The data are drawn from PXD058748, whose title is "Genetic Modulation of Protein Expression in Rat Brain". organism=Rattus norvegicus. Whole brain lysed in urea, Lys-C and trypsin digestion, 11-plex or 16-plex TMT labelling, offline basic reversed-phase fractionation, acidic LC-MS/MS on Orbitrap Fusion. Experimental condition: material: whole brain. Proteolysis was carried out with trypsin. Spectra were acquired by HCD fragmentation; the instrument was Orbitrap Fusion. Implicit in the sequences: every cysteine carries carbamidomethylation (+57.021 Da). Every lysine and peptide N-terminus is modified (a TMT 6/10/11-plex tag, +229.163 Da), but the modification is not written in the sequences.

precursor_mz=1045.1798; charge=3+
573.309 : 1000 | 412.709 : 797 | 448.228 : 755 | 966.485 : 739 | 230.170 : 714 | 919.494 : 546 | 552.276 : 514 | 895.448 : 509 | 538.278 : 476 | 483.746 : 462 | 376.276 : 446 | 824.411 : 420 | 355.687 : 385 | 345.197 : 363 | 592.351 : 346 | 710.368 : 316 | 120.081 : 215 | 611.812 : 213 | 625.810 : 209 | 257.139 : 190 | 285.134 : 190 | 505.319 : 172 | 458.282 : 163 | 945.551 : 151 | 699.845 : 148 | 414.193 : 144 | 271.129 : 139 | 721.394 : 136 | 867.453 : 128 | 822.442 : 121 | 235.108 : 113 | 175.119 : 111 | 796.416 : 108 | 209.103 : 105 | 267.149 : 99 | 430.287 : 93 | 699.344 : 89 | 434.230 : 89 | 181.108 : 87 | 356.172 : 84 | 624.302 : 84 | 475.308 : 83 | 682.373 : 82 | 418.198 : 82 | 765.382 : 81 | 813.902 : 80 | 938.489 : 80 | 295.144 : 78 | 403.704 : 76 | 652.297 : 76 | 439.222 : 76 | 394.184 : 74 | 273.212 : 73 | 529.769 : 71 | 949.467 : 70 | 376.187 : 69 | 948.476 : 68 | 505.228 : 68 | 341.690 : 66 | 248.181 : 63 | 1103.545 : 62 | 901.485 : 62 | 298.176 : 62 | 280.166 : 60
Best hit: DIDHNAAHFFLDFENAQPTESEK
Assignment confidence: 0.99
Mass error: -0.6 ppm; Share of listed intensity explained: 83%; From protein: Similar to 0910001A06Rik protein (Predicted), isoform CRA_b (Cyrib, A6HRP7); Organism: Rattus norvegicus; Observed mass: 3132.518 Da; Residues whose order the peaks leave open: L11-Q17
Ions assigned:
F immonium: 120.081
internal-AH-28: 181.108
internal-AH: 209.103
whole tag: 230.170
internal-HF-28: 257.139
internal-FF-28: 267.149
internal-HF: 285.134
internal-FF: 295.144
b(1): 345.197
b(4)(2+): 355.687
internal-AHF: 356.172
internal-FLD: 376.187
y(1): 376.276
internal-HNAA: 394.184
b(5)-18(2+): 403.704
b(5)(2+): 412.709
a(2): 430.287
b(6)-18(2+): 439.222
b(6)(2+): 448.228
b(2): 458.282
b(7)(2+): 483.746
internal-LDFE: 505.228
y(2): 505.319
b(8)(2+): 552.276
b(3): 573.309
y(3): 592.351
b(9)(2+): 625.810
a(4): 682.373
b(10)(2+): 699.344
b(10)(2+) iso1: 699.845
b(4): 710.368
y(4): 721.394
a(5): 796.416
y(5): 822.442
b(5): 824.411
a(6): 867.453
b(6): 895.448
y(6)-18: 901.485
y(6): 919.494
a(7): 938.489
b(7)-18: 948.476
b(7)-17: 949.467
b(7): 966.485
b(8): 1103.545